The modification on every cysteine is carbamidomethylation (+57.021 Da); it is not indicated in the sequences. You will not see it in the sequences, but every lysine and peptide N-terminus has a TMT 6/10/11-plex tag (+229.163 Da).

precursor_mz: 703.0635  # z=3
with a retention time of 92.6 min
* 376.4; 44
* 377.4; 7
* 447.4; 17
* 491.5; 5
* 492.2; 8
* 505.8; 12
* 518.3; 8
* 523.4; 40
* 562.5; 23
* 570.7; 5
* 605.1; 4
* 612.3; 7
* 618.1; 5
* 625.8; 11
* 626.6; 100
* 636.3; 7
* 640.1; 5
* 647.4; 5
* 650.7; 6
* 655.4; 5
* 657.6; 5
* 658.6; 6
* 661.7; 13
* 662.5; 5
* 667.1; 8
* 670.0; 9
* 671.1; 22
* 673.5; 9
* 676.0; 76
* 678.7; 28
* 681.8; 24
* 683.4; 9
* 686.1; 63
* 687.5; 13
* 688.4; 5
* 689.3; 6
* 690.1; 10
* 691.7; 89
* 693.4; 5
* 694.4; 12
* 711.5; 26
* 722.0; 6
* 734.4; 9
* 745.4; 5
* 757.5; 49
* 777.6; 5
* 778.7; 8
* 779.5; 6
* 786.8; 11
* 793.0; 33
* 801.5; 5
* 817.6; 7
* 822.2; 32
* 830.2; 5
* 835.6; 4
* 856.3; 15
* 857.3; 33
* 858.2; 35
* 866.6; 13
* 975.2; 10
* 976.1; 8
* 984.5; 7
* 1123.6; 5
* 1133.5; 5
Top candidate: RSPYNYLQVAYFK
Conf.: 0.99
Modifications: only the fixed ones
Calculated monoisotopic mass: 2106.1668 Da
Precursor mass error: +0.9 ppm
Share of listed intensity explained: 40%
Organism: Homo sapiens
Residues whose order the peaks leave open: R1-Y6
Fragment matches: 626.6 -> b8^2; 676.0 -> b9^2; 757.5 -> y4; 376.4 -> y1; 523.4 -> y2; 793.0 -> b11^2; 711.5 -> b10^2; 562.5 -> b7^2; 866.6 -> b12^2; 505.8 -> b6^2; 984.5 -> y6; 377.4 -> y1 isotope; 1123.6 -> b7

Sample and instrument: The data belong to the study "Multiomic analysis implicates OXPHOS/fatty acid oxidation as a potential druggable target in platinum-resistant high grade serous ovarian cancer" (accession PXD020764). Sample origin: Homo sapiens. Experimental condition: material: cells; health: high grade serous ovarian cancer; extract: acetyl-lysine peptide enrichment (acetylome); multiplexed conditions: cell line pairs (platinum-sensitive and resistant), carboplatin 8 h, 24 h or vehicle, plus bridge channel. Digestion was done with trypsin. For these measurements the instrument was Orbitrap Fusion and fragmentation was done by CID. Fragment masses are of low resolution, good to about 0.5 m/z.